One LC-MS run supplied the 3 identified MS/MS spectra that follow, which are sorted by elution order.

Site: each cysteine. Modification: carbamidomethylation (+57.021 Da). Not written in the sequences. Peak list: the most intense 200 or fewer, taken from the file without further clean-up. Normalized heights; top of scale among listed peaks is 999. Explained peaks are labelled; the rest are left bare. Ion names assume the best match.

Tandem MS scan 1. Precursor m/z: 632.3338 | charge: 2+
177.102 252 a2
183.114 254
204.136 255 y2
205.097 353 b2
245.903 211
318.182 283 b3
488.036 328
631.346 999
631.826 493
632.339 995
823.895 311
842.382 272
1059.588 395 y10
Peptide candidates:
* GFLEEIGEGKGK - fairly confident

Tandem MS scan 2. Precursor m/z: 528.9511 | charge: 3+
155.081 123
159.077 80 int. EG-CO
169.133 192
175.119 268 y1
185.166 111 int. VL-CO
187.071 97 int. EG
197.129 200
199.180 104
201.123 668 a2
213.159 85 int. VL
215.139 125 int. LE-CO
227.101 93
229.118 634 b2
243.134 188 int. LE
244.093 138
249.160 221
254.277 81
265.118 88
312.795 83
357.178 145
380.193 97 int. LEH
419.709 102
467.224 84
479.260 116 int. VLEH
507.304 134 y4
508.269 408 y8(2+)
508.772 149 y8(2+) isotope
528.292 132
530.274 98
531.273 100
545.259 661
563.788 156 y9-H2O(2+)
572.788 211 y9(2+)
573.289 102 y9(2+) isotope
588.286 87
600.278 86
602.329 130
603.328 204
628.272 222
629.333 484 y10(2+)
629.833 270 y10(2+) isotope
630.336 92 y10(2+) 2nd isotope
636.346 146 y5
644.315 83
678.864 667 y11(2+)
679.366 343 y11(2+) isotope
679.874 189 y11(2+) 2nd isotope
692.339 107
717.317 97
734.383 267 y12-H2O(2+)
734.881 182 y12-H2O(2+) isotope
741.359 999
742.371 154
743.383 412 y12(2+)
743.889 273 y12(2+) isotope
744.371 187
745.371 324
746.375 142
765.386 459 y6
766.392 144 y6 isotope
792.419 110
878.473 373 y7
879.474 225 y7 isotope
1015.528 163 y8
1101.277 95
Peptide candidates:
* VEVLEHIEEGKFR - confident

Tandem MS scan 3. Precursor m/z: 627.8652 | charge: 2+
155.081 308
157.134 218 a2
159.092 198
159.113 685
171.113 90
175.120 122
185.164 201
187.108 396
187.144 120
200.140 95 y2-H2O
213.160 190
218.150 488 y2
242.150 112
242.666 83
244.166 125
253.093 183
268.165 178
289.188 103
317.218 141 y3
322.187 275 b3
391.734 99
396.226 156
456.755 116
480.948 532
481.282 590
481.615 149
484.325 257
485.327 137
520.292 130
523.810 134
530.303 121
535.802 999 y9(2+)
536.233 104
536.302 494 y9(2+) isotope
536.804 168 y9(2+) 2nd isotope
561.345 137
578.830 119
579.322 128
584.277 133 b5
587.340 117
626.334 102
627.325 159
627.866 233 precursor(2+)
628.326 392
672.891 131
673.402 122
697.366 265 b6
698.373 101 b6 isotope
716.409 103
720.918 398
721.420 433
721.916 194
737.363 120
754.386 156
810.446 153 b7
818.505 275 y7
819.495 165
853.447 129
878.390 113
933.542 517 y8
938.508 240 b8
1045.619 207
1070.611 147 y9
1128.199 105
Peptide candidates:
* ALHDFILQVAK - confident

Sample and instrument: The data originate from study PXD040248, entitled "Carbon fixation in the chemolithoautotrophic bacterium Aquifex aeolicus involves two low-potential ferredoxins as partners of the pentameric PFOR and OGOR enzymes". Source organism: Aquifex aeolicus. The sample: strain: VF5; material: cells; medium: SME mineral medium with H2/CO2 and thiosulfate; time: late exponential phase; extract: soluble fraction. The peptides result from digestion with trypsin. Instrument: Q Exactive (fragmentation by HCD).